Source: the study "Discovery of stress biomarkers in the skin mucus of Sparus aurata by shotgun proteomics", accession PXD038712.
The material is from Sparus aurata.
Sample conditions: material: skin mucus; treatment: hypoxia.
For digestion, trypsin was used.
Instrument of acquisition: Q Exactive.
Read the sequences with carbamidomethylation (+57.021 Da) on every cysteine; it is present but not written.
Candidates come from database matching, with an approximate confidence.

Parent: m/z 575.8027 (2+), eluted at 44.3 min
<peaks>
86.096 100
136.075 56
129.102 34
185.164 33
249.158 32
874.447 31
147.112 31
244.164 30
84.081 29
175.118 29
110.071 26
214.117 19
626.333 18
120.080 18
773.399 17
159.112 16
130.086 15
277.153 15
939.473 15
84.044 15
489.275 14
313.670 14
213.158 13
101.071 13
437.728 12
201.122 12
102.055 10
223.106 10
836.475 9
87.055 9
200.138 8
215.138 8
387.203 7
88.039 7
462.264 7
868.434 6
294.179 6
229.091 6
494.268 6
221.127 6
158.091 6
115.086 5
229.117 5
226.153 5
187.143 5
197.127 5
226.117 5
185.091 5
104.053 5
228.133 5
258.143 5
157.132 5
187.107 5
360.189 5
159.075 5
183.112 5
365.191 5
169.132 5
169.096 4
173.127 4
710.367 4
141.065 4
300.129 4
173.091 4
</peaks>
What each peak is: {"175.12": "y1", "489.28": "y4", "626.33": "y5", "313.67": "y5^2", "773.40": "y6", "387.20": "y6^2", "874.45": "y7", "437.73": "y7^2", "494.27": "y8^2", "277.15": "b2", "158.09": "y1-NH3", "360.19": "b3-H2O", "249.16": "a2", "173.13": "internal TV-CO", "183.11": "internal TV-H2O", "187.14": "internal LT-CO", "197.13": "internal LT-H2O", "201.12": "internal TV", "215.14": "internal LT", "86.10": "Imm-L/I", "87.06": "Imm-N", "110.07": "Imm-H", "120.08": "Imm-F", "136.08": "Imm-Y"}
Hits:
1. YLTFHNTVR: secure, 99%
Modifications: none; Chemical formula: C53H79N15O14; Mass error: -1.9 ppm; Matched intensity: 52%; Backbone bonds with an ion: 6 of 8; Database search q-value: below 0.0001; Organism: Sparus aurata; Precursor neutral mass: 1149.591 Da; Order not shown by the fragments: N6-V8